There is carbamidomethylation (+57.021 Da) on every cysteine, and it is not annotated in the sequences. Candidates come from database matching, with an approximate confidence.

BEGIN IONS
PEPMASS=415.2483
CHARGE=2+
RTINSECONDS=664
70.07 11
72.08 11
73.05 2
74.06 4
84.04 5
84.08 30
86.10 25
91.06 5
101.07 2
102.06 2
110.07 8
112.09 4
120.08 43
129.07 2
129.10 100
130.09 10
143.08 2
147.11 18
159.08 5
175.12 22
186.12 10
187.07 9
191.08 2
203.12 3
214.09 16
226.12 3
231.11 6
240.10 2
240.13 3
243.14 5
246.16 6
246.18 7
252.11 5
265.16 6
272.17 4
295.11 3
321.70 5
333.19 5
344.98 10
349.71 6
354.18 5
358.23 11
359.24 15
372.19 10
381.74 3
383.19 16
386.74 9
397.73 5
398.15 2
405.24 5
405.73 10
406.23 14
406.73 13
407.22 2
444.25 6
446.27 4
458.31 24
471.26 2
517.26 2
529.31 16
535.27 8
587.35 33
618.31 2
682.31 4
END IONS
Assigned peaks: 72.08 immonium V | 84.04 immonium E-H2O | 84.08 immonium K-NH3 | 86.10 immonium L/I | 102.06 immonium E | 112.09 immonium R-NH3 | 175.12 y1 | 226.12 b3-NH3 | 243.14 b3 | 246.16 y2 | 349.71 y6-NH3++ | 354.18 b4-H2O | 358.23 y6++ | 359.24 y3 | 372.19 b4 | 386.74 y7++ | 458.31 y4 | 471.26 b5 | 587.35 y5
Shortlist:
#1 GGKEVLAR, high, 90%
Mods: none; Formula: C35H64N12O11; Monoisotopic mass: 828.4818 Da; Precursor mass error: +0.4 ppm; Intensity explained: 35%; Neutral mass: 828.482 Da; Order not fixed by the main ion series: none

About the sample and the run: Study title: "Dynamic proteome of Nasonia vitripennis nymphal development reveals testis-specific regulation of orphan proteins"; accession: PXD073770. Organism of origin: Nasonia vitripennis. The proteins were cleaved with trypsin. Instrument = Q Exactive HF.